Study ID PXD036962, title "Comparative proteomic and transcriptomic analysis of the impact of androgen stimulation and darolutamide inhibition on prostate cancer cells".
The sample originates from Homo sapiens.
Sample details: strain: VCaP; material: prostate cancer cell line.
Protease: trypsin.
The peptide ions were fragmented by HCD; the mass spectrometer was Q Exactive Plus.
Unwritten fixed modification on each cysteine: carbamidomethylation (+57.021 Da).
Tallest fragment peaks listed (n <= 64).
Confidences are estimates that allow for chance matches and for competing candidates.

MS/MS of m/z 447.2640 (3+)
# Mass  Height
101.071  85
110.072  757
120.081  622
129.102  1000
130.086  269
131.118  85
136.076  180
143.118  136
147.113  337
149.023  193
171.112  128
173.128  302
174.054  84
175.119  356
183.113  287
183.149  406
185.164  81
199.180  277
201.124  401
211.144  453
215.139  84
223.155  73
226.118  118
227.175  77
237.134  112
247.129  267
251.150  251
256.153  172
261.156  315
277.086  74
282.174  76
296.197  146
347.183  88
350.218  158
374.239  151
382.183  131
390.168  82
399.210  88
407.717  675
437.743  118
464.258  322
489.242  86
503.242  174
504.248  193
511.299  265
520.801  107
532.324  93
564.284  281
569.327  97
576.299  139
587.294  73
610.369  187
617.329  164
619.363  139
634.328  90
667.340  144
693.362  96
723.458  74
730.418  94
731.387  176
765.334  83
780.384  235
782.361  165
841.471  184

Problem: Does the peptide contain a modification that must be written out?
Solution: The answer is yes: oxidation on M3.

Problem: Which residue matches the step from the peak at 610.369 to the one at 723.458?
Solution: Observed 113.089, residue mass 113.084, matched to leucine or isoleucine (L/I).

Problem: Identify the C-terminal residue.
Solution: The residue is lysine (K).

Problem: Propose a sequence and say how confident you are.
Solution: KVM[+15.9949]ELLVHLNK [99%]

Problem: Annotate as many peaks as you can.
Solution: y1-H2O (129.102); H immonium (110.072); b2-NH3 (211.144); y1 (147.113); VHLN internal (464.258); y2 (261.156); y1-NH3 (130.086); y4 (511.299); b4 (504.248); y5 (610.369); y4 2+ (256.153); b5 (617.329); LVH internal (350.218); y3 (374.239); b6 (730.418); VM[+15.9949]EL internal (489.242); M[+15.9949]EL internal (390.168); y6 (723.458)

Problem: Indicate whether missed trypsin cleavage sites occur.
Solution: The count is 1, after K1.

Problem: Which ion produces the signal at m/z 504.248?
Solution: The ion at m/z 504.248 is b4, corresponding to the first 4 residues (KVME), charge 1+.